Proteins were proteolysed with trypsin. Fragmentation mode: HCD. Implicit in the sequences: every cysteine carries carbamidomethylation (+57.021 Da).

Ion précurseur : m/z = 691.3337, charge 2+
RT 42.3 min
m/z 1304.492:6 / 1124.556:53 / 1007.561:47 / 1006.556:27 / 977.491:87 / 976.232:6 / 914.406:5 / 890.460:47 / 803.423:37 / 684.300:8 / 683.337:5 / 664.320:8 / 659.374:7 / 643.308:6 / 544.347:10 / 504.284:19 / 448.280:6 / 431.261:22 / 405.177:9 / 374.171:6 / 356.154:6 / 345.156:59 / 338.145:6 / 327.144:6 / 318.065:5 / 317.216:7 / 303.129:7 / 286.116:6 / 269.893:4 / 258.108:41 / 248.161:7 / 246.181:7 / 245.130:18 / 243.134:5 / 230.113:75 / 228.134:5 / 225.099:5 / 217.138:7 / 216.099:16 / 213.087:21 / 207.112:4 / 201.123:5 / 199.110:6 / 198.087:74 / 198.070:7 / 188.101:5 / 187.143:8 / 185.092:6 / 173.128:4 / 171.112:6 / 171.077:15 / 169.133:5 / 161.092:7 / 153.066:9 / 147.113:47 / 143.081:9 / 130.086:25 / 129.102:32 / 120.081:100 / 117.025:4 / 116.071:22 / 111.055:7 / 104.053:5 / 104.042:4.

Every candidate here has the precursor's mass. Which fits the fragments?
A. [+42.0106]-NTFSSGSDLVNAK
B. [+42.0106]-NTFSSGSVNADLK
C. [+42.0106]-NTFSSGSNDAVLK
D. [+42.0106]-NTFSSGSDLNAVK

The answer is D.

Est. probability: 0.99
Peak assignments: 120.081 is imm. F | 977.491 is y10 | 230.113 is a2 | 1124.556 is y11 | 147.113 is y1 | 890.460 is y9 | 258.108 is b2 | 803.423 is y8 | 129.102 is y1-H2O | 130.086 is y1-NH3 | 431.261 is y4 | 544.347 is y5 | 405.177 is b3 | 659.374 is y6 | 246.181 is y2 | 317.216 is y3 | 171.112 is int. AV | 228.134 is int. LN